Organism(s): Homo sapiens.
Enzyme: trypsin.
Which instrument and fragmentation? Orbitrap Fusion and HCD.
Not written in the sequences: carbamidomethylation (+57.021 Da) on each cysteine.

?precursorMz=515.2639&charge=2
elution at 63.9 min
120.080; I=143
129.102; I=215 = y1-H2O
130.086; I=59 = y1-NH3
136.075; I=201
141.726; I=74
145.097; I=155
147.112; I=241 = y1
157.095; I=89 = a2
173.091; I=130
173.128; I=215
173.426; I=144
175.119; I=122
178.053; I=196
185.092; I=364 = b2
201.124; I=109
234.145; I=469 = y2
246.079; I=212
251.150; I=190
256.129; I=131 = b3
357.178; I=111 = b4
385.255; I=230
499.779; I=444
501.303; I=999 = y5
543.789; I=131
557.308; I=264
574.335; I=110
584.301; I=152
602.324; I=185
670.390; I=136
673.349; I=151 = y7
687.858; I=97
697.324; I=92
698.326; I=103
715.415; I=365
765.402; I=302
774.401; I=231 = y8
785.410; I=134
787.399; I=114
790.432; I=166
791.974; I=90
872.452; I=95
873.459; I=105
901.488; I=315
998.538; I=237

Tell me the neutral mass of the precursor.
1028.513 Da, which is the difference m/z − 1.00728 multiplied by 2.

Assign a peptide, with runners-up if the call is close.
[+42.0106]-AAATGDPGLSK (prob. 99%)

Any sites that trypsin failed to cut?
Zero missed sites.

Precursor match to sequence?
Compared with the calculated m/z (515.2642), the error amounts to -0.6 ppm.